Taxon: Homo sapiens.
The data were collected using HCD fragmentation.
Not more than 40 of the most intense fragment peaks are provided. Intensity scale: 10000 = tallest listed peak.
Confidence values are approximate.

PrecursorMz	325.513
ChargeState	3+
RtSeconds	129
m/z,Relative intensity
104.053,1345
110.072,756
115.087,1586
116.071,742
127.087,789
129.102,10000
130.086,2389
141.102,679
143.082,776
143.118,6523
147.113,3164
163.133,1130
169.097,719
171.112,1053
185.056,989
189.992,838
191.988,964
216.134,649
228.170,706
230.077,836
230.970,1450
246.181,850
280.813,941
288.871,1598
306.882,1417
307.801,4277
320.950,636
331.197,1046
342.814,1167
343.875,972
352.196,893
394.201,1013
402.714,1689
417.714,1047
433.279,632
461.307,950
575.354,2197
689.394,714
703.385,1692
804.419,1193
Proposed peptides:
1. AVDNNSKVK, 90%
Formula: C40H71N13O15
Calculated monoisotopic mass: 973.5193 Da
Intensity explained: 51%
Observed mass: 973.517 Da
Peak labels:
147.113 → y1
246.181 → y2
461.307 → y4
575.354 → y5
689.394 → y6
804.419 → y7
402.714 → y7 2+
171.112 → b2
129.102 → y1-H2O
130.086 → y1-NH3
228.170 → y2-H2O
394.201 → y7-NH3 2+
143.118 → a2